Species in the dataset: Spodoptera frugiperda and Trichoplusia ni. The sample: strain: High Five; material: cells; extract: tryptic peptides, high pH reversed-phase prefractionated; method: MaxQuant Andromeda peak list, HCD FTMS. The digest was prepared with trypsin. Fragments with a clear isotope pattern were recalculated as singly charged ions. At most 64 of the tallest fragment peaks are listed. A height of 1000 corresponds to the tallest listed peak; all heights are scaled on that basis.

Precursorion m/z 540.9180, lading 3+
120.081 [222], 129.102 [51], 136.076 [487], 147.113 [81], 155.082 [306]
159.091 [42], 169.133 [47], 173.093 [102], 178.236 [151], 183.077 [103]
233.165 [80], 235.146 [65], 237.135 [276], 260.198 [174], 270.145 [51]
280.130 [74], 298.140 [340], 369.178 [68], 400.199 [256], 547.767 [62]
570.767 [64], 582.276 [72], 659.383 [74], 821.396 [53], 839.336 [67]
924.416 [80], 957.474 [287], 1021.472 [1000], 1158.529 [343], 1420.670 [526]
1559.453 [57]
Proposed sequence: EAYVHPC[Carbamidomethyl]VM[Oxidation]EELK
ID confidence: near certain
Other possibilities: none found
Mods: carbamidomethylation on C7 and oxidation on M9 | Mass error: -0.1 ppm | Order not shown by the fragments: E1-A2, Y3-V4, C7-E11
What each peak is:
147.113: y_1
260.198: y_2
924.416: y_7
1021.472: y_8
1158.529: y_9
1420.670: y_11
129.102: y_1-H2O
957.474: y_8-CH4SO
570.767: y_9-H2O++
183.077: b_2-H2O
173.093: a_2
237.135: int(VH)
400.199: int(YVH)
136.076: imm Y